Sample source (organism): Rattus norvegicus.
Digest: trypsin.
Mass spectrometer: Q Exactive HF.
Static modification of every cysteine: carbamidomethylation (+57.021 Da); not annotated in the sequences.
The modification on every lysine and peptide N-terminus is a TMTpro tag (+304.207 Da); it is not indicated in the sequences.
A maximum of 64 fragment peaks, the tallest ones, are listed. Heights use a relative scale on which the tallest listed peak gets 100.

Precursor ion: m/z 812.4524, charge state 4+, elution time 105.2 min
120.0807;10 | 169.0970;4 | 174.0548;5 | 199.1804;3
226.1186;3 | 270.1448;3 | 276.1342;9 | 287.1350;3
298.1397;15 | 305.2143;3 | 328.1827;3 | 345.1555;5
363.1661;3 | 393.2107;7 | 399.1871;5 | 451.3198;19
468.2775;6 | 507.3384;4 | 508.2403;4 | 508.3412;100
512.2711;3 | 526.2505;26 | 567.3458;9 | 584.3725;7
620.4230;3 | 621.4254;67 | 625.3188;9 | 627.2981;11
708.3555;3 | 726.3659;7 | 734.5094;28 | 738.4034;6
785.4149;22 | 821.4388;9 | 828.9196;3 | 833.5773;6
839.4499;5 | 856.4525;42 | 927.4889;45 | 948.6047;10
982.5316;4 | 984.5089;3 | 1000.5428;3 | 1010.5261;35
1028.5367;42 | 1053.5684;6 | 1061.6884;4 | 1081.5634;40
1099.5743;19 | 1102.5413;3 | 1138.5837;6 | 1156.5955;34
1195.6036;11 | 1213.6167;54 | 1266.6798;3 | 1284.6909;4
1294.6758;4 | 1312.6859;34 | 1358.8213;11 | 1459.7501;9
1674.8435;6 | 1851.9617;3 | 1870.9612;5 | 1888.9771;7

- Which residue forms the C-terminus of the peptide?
  Lysine, i.e. K.

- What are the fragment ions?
  y2+	508.3412
y3+	621.4254
b9+	1213.6167
b5+	927.4889
b6+	1028.5367
b4+	856.4525
b7-H2O+	1081.5634
b6-H2O+	1010.5261
b8+	1156.5955
b10+	1312.6859
y4+	734.5094
internal PAEID	526.2505
b3+	785.4149
b7+	1099.5743
y1+	451.3198
internal PAE	298.1397
b9-H2O+	1195.6036
y10+	1358.8213
F immonium	120.0807
y6+	948.6047
internal PAEIDV	625.3188
b2+	567.3458
internal FQ	276.1342
b11+	1459.7501
b15+	1888.9771
b8-H2O+	1138.5837
b13+	1674.8435
b1+	468.2775
y5+	833.5773
internal FQS-H2O	345.1555
internal TPAE	399.1871
b15-H2O+	1870.9612
internal PA	169.0970
b10-H2O+	1294.6758
y7+	1061.6884
a10+	1284.6909
internal FQS	363.1661
a6+	1000.5428
internal TPA	270.1448
tag ion	305.2143
internal TAGG	287.1350

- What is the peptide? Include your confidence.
  YVW[Dioxidation]AATAGGVFQSITPAEIDVIIGK, 90%

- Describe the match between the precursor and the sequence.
  We calculate m/z 812.4531, so the error is -0.9 ppm.

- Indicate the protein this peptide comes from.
  Profilin-2 (Pfn2, Q9EPC6), residues 30 to 54.